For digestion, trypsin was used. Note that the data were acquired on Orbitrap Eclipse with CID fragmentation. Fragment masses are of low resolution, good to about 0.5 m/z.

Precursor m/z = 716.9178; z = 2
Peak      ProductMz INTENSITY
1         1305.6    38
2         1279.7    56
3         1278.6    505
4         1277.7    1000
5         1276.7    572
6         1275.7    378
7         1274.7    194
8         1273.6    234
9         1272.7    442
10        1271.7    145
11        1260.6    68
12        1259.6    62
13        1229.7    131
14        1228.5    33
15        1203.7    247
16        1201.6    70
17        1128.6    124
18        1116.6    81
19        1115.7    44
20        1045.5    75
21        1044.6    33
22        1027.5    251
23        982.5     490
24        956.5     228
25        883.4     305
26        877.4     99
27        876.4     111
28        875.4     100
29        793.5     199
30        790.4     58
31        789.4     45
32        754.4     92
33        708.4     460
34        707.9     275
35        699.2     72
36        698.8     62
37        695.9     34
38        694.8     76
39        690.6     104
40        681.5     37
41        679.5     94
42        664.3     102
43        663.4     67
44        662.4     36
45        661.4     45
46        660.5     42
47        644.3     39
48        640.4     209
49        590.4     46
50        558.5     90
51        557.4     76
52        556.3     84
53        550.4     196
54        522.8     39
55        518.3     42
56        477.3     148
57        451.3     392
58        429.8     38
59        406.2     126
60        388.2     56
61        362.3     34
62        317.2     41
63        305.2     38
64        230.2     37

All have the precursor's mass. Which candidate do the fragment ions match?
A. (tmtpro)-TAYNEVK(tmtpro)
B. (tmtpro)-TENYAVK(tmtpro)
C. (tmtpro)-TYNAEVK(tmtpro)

A. The number of matched b and y ions is 12 for A, 6 for B and 8 for C.

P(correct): 99%
Labelled peaks: 388.2 = y4-H2O^2; 406.2 = b1; 451.3 = y1; 477.3 = b2; 550.4 = y2; 640.4 = b3; 661.4 = y3-H2O; 679.5 = y3; 708.4 = p-H2O^2; 754.4 = b4; 793.5 = y4; 883.4 = b5; 956.5 = y5; 982.5 = b6; 1027.5 = y6